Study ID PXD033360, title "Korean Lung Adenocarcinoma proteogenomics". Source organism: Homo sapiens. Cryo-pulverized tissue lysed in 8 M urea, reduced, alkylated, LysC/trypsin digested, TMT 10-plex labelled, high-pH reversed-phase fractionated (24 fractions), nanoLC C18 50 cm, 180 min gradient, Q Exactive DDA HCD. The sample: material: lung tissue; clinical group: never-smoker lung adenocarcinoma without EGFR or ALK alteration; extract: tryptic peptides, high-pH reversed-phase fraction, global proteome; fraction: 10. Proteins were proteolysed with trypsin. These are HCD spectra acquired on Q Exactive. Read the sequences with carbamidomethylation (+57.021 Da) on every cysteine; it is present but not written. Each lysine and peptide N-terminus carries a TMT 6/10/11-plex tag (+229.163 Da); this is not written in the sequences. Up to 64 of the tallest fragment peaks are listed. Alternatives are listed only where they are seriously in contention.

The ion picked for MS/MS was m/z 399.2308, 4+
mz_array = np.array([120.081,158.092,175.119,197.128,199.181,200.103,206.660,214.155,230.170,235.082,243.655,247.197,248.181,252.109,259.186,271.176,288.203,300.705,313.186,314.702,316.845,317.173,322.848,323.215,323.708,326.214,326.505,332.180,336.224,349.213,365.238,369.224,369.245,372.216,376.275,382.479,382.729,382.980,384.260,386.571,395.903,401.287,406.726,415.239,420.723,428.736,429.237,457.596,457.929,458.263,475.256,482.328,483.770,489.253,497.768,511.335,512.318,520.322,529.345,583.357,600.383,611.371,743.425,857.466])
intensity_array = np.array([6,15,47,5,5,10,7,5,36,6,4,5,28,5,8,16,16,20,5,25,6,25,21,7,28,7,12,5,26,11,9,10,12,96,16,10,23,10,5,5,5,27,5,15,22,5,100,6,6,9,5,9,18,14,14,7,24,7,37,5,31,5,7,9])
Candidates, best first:
1. RLEN(deam)NHAQLLR, firm
Precursor mass error: -0.6 ppm
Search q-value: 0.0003
From protein: Caveolae-associated protein 2 (CAVIN2, O95810)
Taxon: Homo sapiens
Stretches of unproven order: R1-E3
Fragment assignments: 158.09 is y1-NH3 | 175.12 is y1 | 200.10 is internal AQ | 230.17 is tag ion | 252.11 is internal NH | 271.18 is y2-NH3 | 288.20 is y2 | 313.19 is internal AQL | 314.70 is b3²⁺ | 332.18 is b6³⁺ | 369.22 is y6²⁺ | 372.22 is b4²⁺ | 384.26 is y3-NH3 | 401.29 is y3 | 420.72 is b5-NH3²⁺ | 429.24 is b5²⁺ | 482.33 is b2-NH3 | 489.25 is b6-NH3²⁺ | 497.77 is b6²⁺ | 511.34 is y4-H2O | 512.32 is y4-NH3 | 529.35 is y4 | 583.36 is y5-NH3 | 600.38 is y5 | 611.37 is b3-NH3 | 743.43 is b4 | 857.47 is b5